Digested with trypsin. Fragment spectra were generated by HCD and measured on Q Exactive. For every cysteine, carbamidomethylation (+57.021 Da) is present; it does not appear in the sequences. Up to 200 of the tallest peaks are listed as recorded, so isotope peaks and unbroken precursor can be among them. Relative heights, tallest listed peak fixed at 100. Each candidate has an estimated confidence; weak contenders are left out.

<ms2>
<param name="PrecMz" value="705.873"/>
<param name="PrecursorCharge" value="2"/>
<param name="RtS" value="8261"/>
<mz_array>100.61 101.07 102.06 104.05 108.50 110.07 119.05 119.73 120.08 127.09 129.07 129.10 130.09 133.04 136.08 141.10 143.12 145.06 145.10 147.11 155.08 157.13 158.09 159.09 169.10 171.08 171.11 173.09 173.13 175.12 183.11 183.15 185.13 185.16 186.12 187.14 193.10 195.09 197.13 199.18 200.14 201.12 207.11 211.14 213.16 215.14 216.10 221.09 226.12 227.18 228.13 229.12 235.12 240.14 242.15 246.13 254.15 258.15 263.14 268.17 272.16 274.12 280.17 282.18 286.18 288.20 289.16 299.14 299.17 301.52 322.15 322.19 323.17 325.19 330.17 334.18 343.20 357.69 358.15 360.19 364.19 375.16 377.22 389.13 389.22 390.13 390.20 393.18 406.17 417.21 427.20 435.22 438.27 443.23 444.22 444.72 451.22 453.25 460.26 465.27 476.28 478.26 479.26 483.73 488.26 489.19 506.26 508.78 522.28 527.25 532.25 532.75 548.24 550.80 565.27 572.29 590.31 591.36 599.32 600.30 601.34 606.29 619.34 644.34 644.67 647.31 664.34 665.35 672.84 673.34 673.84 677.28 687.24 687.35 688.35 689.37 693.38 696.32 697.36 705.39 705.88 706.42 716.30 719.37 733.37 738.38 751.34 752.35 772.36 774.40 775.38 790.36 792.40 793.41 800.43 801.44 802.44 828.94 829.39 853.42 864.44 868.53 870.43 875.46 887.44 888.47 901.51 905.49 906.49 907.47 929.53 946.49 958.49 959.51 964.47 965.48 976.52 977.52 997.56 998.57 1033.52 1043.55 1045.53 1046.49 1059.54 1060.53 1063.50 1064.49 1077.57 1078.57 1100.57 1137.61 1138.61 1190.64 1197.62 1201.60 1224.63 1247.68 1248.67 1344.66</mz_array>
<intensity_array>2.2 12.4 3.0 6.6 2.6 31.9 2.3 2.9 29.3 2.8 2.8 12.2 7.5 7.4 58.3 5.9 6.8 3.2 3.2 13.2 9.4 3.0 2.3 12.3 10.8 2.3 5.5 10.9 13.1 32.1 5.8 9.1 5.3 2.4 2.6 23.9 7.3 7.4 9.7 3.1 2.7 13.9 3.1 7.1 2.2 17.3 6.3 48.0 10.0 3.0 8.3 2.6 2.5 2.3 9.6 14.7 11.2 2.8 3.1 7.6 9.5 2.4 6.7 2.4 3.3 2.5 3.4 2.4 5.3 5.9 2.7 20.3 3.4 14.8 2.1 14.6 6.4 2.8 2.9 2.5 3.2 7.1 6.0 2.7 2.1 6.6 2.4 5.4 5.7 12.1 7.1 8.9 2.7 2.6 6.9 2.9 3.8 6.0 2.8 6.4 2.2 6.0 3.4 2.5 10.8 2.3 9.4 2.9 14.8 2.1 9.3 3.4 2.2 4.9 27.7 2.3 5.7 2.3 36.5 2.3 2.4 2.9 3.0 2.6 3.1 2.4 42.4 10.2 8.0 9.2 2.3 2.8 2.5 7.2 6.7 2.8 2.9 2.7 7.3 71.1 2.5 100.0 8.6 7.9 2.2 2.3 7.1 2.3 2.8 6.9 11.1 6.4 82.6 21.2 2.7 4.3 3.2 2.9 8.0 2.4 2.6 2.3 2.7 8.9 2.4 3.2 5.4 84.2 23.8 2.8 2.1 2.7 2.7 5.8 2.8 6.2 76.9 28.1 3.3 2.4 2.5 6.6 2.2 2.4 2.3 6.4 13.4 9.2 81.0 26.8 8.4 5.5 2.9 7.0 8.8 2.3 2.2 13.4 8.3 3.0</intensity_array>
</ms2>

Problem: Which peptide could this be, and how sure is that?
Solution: YGLTALQVNEFR
How sure: 0.99
Next best: none found

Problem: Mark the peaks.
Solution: y7 at 905.49 | y6 at 792.40 | y9 at 1077.57 | y8 at 976.52 | immonium Y at 136.08 | b2 at 221.09 | y5 at 664.34 | y1 at 175.12 | immonium F at 120.08 | y8 isotope at 977.52 | y4 at 565.27 | y9 isotope at 1078.57 | int. LT-CO at 187.14 | y7 isotope at 906.49 | y6 isotope at 793.41 | y2 at 322.19 | int. LT at 215.14 | b3 at 334.18 | y11 at 1247.68 | immonium Q at 101.07 | b4-H2O at 417.21 | int. GLT-H2O at 254.15 | y6-NH3 at 775.38 | int. TA at 173.09 | y5 isotope at 665.35 | int. LT-H2O at 197.13 | int. LQ at 242.15 | int. GLT at 272.16 | b5 at 506.26 | int. TA-H2O at 155.08 | b4 at 435.22 | int. QV at 228.13 | int. LTA-H2O at 268.17 | parent-NH3++ at 697.36 | a2 at 193.10 | int. GL-CO at 143.12 | int. GLTA at 343.20 | y7++ at 453.25 | y8-NH3 at 959.51 | int. GL at 171.11 | int. AL at 185.13 | int. LTA at 286.18 | int. TA-CO at 145.10 | immonium E at 102.06 | int. AL-CO at 157.13 | b6 at 619.34 | int. QV-CO at 200.14 | b6-H2O at 601.34 | y1-NH3 at 158.09

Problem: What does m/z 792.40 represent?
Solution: The peak at m/z 792.40 is y6: the last 6 residues (QVNEFR), charge 1+.

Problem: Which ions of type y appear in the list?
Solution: y1, y2, y4, y5, y6, y7, y8, y9 and y11.